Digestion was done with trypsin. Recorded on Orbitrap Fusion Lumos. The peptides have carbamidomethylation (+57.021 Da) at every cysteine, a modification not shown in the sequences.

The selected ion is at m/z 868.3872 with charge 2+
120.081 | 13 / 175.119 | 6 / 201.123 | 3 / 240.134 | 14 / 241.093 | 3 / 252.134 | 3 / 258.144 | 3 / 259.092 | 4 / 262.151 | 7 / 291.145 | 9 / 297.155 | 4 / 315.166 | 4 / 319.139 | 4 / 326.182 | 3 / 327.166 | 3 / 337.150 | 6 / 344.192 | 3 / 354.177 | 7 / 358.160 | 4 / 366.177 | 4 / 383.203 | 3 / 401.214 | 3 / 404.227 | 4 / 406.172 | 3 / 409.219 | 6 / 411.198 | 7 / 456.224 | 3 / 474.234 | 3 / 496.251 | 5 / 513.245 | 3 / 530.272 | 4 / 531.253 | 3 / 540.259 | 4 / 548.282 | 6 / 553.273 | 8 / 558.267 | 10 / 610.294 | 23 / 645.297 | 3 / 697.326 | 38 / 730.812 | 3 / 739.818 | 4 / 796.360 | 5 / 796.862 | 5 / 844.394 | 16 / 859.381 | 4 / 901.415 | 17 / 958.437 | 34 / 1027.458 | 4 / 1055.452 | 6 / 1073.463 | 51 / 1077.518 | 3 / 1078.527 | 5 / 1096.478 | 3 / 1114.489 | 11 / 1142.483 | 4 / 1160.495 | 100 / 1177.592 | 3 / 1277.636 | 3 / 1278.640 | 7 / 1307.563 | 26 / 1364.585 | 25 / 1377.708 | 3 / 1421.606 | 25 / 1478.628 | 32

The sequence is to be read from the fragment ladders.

Precursor at m/z 868.3872 and 2+, hence neutral mass 1734.760 Da.

y ladder, starting at 19.018 for water plus a proton, read from the C-terminus:
y1 175.119: +156.101 = R
y2 262.151: +87.032 = S
y3 409.219: +147.068 = F
y4 496.251: +87.032 = S
y5 553.273: +57.022 = G
y6 610.294: +57.021 = G
y7 697.326: +87.032 = S
y8 844.394: +147.068 = F
y9 901.415: +57.021 = G
y10 958.437: +57.022 = G
y11 1073.463: +115.026 = possibly D
y12 1160.495: +87.032 = S
y13 1307.563: +147.068 = F
y14 1364.585: +57.022 = G
y15 1421.606: +57.021 = G
y16 1478.628: +57.022 = G
Last y -> MH+ (whole peptide): 257.14 = maybe E + K, or R + T; order not shown

b-ion ladder, read starting at the N-terminus, from a single proton (1.007):
b(n) 258.144: +257.137 = maybe E + K, or R + T; order not shown
b(n) 315.166: +57.022 = G

These steps get as far as [257.137 Da]GGGFS[115.026 Da]GGFSGGSFSR, leaving the gaps open.

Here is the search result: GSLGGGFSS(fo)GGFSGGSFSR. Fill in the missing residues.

GSL accounts for the 257.137 gap (calc. 257.138).
S(fo) accounts for the 115.026 gap (calc. 115.027).
Whole peptide: calculated 1734.760 Da, measured 1734.760.

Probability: 90%
Fragment ions: 175.119 = y1, 262.151 = y2, 409.219 = y3, 496.251 = y4, 553.273 = y5, 610.294 = y6, 697.326 = y7, 844.394 = y8, 901.415 = y9, 958.437 = y10, 1073.463 = y11, 1160.495 = y12, 1307.563 = y13, 1364.585 = y14, 1421.606 = y15, 1478.628 = y16, 739.818 = y16²⁺, 796.360 = y17²⁺, 258.144 = b3, 315.166 = b4, 1055.452 = y11-H2O, 1142.483 = y12-H2O, 730.812 = y16-H2O²⁺, 240.134 = b3-H2O, 297.155 = b4-H2O, 354.177 = b5-H2O, 411.198 = b6-H2O, 558.267 = b7-H2O, 645.297 = b8-H2O, 859.381 = prec-H2O²⁺, 201.123 = int. SL, 319.139 = int. GGGF, 120.081 = immonium F, 796.862 = y17²⁺ isotope